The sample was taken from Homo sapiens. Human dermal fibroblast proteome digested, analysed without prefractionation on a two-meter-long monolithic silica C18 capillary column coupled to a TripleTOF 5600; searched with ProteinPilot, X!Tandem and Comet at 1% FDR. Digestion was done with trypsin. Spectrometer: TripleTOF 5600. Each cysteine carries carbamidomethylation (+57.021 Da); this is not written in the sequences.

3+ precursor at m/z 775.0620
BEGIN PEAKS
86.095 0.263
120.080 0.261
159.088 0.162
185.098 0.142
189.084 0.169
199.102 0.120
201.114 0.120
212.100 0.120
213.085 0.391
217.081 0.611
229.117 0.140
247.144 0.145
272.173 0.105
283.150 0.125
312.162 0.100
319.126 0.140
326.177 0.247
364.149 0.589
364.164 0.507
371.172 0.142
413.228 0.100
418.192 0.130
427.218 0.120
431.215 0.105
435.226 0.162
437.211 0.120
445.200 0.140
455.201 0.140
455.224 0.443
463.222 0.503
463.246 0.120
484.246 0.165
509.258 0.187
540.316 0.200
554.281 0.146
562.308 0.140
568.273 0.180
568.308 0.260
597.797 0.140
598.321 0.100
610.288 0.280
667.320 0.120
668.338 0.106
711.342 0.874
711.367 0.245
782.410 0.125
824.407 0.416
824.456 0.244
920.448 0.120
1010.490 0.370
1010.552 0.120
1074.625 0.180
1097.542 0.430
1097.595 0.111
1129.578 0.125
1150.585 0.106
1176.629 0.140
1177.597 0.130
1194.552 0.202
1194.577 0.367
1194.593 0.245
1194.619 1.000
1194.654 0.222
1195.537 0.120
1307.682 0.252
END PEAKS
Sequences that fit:
  SEFVVPDLELPSWLTTGNYR | fairly high
Chemical formula: C107H159N25O33
Calculated mass: 2322.1532 Da
Explained intensity: 41%
Cleavages seen: 9 of 19
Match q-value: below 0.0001
From protein: Ganglioside GM2 activator (GM2A, P17900)
Position in protein: 150-169
Stretches of unproven order: S1-E2, V5-E9, W13-L14, T16-R20
Annotation:
y5: 610.288
y6: 711.342
y8: 1010.490
y9: 1097.542
y10: 1194.593
y10^2+: 597.797
y11: 1307.682
b2: 217.081
b3: 364.149
b4: 463.222
b10: 1129.578
y14-17^2+: 824.407
b4-18: 445.200
a2: 189.084
a4: 435.226
PSW internal: 371.172
ELPS internal: 427.218
immonium L/I: 86.095
immonium F: 120.080